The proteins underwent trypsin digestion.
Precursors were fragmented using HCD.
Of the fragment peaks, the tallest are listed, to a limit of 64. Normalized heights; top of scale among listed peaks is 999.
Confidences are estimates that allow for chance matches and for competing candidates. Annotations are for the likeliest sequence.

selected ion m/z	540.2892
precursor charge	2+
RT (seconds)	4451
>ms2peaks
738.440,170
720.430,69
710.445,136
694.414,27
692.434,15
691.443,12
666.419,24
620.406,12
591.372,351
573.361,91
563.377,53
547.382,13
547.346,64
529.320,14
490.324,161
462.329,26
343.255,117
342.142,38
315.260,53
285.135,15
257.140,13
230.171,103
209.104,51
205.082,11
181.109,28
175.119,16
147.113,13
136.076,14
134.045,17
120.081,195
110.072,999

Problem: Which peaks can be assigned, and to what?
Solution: y1 +D 134.045; y2 +A 205.082; y3 +H 342.142; b1 +[+229.1629]-L 343.255; b2 +F 490.324; b3 +T 591.372; b4 +F 738.440; b3-H2O 573.361; b4-H2O 720.430; a1 315.260; a2 462.329; a3 563.377; a4 710.445; internal HA-CO 181.109; internal HA 209.104; internal FH-CO 257.140; internal FH 285.135; immonium H 110.072; immonium F 120.081; whole tag 230.171

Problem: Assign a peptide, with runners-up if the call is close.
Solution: [+229.1629]-LFTFHAD
Est. probability: 99%

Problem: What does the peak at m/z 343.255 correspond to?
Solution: Identity of m/z 343.255: b1 - the first residue (L), charge 1+.

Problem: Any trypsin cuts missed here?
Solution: It has none.

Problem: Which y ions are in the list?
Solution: y1, y2 and y3.

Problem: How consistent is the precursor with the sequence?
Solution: Error in ppm: -1.1 (calculated m/z 540.2898).